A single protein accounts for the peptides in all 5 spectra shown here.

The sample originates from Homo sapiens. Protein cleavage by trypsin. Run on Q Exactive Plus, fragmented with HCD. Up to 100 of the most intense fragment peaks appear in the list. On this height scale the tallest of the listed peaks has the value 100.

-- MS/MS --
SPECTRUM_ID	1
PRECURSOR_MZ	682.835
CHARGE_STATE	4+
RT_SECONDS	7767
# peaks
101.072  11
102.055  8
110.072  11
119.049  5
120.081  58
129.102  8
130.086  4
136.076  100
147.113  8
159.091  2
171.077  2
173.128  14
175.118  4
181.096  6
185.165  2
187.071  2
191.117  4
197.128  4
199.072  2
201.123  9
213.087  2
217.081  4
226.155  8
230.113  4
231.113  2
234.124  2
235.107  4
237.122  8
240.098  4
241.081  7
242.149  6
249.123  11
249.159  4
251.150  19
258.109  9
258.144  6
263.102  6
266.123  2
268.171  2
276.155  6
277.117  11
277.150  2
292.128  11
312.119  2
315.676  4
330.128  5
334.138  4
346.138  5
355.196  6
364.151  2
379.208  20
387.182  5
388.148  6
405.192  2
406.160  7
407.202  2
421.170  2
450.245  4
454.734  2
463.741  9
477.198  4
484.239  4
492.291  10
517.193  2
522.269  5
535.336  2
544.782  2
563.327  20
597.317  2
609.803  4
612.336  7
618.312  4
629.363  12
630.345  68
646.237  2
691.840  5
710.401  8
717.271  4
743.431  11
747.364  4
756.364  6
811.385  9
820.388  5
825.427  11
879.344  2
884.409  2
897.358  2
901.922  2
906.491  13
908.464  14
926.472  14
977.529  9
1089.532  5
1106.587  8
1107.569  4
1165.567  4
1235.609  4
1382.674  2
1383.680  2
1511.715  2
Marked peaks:
  147.113 y1
  276.155 y2
  405.192 y3
  630.345 y5
  315.676 y5(2+)
  743.431 y6
  906.491 y7
  977.529 y8
  1106.587 y9
  1235.609 y10
  618.312 y10(2+)
  1382.674 y11
  691.840 y11(2+)
  1511.715 y12
  756.364 y12(2+)
  820.388 y13(2+)
  901.922 y14(2+)
  251.150 b2
  379.208 b3
  492.291 b4
  563.327 b5
  710.401 b6
  825.427 b7
  926.472 b8
  463.741 b8(2+)
  1089.532 b9
  747.364 b12(2+)
  129.102 y1-H2O
  130.086 y1-NH3
  387.182 y3-H2O
  258.144 y4-H2O(2+)
  612.336 y5-H2O
  544.782 y9-H2O(2+)
  609.803 y10-NH3(2+)
  811.385 y13-H2O(2+)
  908.464 b8-H2O
  454.734 b8-H2O(2+)
  535.336 a5
  199.072 internal DT-H2O
  217.081 internal DT
  226.155 internal PK
  230.113 internal QE-CO
  235.107 internal AY
  240.098 internal QE-H2O
  242.149 internal QL
  249.123 internal EF-CO
  258.109 internal QE
  263.102 internal FD
  266.123 internal HQ
  277.117 internal EF
  292.128 internal YQ
  312.119 internal EEA-H2O
  330.128 internal EEA
  334.138 internal AFD
  346.138 internal FDT-H2O
  355.196 internal PKE
  364.151 internal FDT
  388.148 internal EFE-H2O
  406.160 internal EFE
  421.170 internal YQE
  450.245 internal HQLA
  477.198 internal FEEA
  484.239 internal PKEQ[Deamidated]
  101.072 Q immonium
  102.055 E immonium
  110.072 H immonium
  120.081 F immonium
  136.076 Y immonium
  1383.680 y11 iso1
ID: LHQLAFDTYQEFEEAYIPKEQ[Deamidated]K (0.99)

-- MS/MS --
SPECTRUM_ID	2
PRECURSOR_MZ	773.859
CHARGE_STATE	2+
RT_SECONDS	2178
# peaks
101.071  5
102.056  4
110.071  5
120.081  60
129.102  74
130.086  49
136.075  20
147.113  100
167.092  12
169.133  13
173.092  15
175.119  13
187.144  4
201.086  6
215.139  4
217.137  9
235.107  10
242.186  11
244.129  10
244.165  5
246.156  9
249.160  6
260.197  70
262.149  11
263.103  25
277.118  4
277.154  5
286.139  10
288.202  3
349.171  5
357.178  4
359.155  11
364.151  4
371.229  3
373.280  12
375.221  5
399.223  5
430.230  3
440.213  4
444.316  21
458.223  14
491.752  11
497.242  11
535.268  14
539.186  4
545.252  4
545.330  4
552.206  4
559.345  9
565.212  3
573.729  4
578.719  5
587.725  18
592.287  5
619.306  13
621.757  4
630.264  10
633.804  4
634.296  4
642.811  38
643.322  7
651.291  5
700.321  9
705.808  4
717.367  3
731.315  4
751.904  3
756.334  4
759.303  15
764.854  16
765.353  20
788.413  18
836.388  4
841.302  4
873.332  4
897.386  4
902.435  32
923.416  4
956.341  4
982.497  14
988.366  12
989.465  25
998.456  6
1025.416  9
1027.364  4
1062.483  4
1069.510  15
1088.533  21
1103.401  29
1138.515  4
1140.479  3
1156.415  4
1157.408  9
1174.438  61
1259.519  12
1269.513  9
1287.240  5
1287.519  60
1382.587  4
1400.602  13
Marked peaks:
  147.113 y1
  260.197 y2
  373.280 y3
  444.316 y4
  559.345 y5
  788.413 y7
  982.497 y8
  491.752 y8(2+)
  535.268 y9(2+)
  592.287 y10(2+)
  642.811 y11(2+)
  700.321 y12(2+)
  263.103 b2
  364.151 b3
  759.303 b6
  988.366 b8
  1103.401 b9
  552.206 b9(2+)
  1174.438 b10
  587.725 b10(2+)
  1287.519 b11
  1400.602 b12
  129.102 y1-H2O
  130.086 y1-NH3
  242.186 y2-H2O
  633.804 y11-H2O(2+)
  634.296 y11-NH3(2+)
  1156.415 b10-H2O
  1157.408 b10-NH3
  578.719 b10-H2O(2+)
  1269.513 b11-H2O
  1382.587 b12-H2O
  235.107 a2
  1259.519 a11
  764.854 precursor-H2O(2+)
  765.353 precursor-NH3(2+)
  539.186 internal H[Carbamidomethyl]NDD
  110.071 H immonium
  120.081 F immonium
ID: FDTNSH[Carbamidomethyl]NDDALLK (0.90)

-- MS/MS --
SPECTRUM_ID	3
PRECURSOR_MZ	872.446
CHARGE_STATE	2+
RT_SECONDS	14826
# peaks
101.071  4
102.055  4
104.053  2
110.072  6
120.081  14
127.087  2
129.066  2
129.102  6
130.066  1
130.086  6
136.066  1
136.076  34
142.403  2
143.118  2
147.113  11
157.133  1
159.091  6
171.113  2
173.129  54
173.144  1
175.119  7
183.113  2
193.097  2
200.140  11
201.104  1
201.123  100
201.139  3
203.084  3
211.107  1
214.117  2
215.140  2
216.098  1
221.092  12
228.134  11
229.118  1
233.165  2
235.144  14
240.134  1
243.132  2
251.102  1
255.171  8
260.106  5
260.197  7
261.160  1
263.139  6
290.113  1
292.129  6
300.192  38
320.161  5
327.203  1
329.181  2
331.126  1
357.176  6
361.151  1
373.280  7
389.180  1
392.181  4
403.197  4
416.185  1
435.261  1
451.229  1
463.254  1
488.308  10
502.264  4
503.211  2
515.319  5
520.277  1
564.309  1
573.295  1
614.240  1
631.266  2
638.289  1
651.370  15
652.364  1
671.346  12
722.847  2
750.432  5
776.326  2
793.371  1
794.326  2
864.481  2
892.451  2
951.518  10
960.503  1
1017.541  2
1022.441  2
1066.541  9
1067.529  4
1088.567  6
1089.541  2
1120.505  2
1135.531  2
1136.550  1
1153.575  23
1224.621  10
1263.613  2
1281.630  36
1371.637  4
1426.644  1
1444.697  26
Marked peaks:
  147.113 y1
  260.197 y2
  373.280 y3
  488.308 y4
  651.370 y5
  750.432 y6
  864.481 y7
  951.518 y8
  1066.541 y9
  1153.575 y10
  1224.621 y11
  1281.630 y12
  1444.697 y13
  722.847 y13(2+)
  201.123 b2
  300.192 b3
  463.254 b4
  520.277 b5
  793.371 b8
  129.102 y1-H2O
  130.086 y1-NH3
  1136.550 y10-NH3
  1263.613 y12-H2O
  183.113 b2-H2O
  502.264 b5-H2O
  173.129 a2
  435.261 a4
  101.071 internal GA-CO
  129.066 internal GA
  193.097 internal YG-CO
  214.117 internal NV
  216.098 internal GAS
  221.092 internal YG
  229.118 internal DL
  235.144 internal VY-CO
  263.139 internal VY
  292.129 internal YGA
  320.161 internal VYG
  331.126 internal GASD
  392.181 internal YDL
  136.076 Y immonium
ID: SLVYGASDSNVYDLLK (0.99)

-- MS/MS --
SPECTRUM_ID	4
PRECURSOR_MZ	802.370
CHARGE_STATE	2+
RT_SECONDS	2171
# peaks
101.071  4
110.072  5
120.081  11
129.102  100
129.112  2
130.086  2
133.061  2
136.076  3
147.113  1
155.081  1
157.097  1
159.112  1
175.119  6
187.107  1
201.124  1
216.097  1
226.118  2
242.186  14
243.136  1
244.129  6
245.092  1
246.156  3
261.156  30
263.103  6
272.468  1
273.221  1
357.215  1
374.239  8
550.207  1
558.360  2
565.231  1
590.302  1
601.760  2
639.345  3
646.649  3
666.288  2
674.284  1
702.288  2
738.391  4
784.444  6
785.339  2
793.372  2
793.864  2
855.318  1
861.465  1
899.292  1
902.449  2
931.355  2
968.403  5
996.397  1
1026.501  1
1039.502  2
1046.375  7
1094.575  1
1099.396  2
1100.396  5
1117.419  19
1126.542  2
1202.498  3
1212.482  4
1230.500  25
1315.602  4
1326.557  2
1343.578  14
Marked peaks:
  133.061 y1
  261.156 y2
  374.239 y3
  558.360 y5
  902.449 y8
  1039.502 y9
  1126.542 y10
  263.103 b2
  565.231 b5
  702.288 b6
  931.355 b8
  1046.375 b9
  1117.419 b10
  1230.500 b11
  1343.578 b12
  244.129 y2-NH3
  357.215 y3-NH3
  245.092 b2-H2O
  1099.396 b10-H2O
  1100.396 b10-NH3
  550.207 b10-H2O(2+)
  1212.482 b11-H2O
  1326.557 b12-NH3
  674.284 a6
  1202.498 a11
  793.372 precursor-H2O(2+)
  793.864 precursor-NH3(2+)
  216.097 internal TN
  242.186 internal LK
  110.072 H immonium
  120.081 F immonium
ID: FDTNSHNDDALLKN (0.99)

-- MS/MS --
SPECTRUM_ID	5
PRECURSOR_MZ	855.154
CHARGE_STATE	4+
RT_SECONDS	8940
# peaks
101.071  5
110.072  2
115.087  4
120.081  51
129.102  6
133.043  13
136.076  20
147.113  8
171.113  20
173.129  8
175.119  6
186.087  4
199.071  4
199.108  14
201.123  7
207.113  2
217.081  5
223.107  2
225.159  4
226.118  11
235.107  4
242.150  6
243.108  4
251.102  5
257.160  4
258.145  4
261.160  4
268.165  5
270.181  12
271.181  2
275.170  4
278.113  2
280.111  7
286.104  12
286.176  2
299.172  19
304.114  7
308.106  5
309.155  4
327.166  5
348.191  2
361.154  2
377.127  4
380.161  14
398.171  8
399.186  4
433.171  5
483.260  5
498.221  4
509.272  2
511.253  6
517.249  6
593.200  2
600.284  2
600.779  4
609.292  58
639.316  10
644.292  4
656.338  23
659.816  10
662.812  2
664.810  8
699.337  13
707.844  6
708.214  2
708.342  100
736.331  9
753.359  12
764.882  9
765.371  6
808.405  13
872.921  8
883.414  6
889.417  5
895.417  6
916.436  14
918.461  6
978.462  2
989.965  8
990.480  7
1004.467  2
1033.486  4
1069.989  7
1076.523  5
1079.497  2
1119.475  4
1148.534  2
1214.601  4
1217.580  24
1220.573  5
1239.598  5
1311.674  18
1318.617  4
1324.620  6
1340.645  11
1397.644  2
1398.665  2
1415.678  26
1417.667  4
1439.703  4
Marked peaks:
  147.113 y1
  275.170 y2
  918.461 y7
  1033.486 y8
  517.249 y8(2+)
  1217.580 y10
  609.292 y10(2+)
  1318.617 y11
  659.816 y11(2+)
  1415.678 y12
  708.342 y12(2+)
  764.882 y13(2+)
  808.405 y14(2+)
  872.921 y15(2+)
  916.436 y16(2+)
  989.965 y17(2+)
  1069.989 y18(2+)
  1220.573 y21(2+)
  251.102 b2
  398.171 b3
  511.253 b4
  639.316 b5
  753.359 b6
  978.462 b8
  129.102 y1-H2O
  257.160 y2-H2O
  258.145 y2-NH3
  600.284 y10-H2O(2+)
  600.779 y10-NH3(2+)
  1397.644 y12-H2O
  1398.665 y12-NH3
  699.337 y12-H2O(2+)
  1324.620 y23-NH3(2+)
  380.161 b3-H2O
  736.331 b6-NH3
  1148.534 b10-H2O
  223.107 a2
  483.260 a4
  171.113 internal PT-CO
  173.129 internal SL-CO
  199.071 internal SE-H2O
  199.108 internal PT
  201.123 internal SL
  207.113 internal SF-CO
  217.081 internal SE
  226.118 internal PQ
  235.107 internal SF
  242.150 internal LQ
  243.108 internal QN
  261.160 internal FL
  280.111 internal C[Carbamidomethyl]F-CO
  286.104 internal SES-H2O
  304.114 internal SES
  308.106 internal C[Carbamidomethyl]F
  309.155 internal PQT-H2O
  327.166 internal PQT
  348.191 internal SFL
  361.154 internal SLC[Carbamidomethyl]
  498.221 internal PTPSN[Deamidated]
  101.071 Q immonium
  120.081 F immonium
  133.043 C(cam) immonium
  136.076 Y immonium
ID: YSFLQNPQTSLC[Carbamidomethyl]FSESIPTPSN[Deamidated]REETQQK (0.95)

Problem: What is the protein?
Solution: Somatotropin (GH1, P01241).

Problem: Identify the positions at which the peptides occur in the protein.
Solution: LHQLAFDTYQEFEEAYIPKEQK (46-67), YSFLQNPQTSLCFSESIPTPSNREETQQK (68-96), SLVYGASDSNVYDLLK (126-141), FDTNSHNDDALLK (172-184), FDTNSHNDDALLKN (172-185).

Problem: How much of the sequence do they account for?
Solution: covered=81; length=217 residues; coverage=37%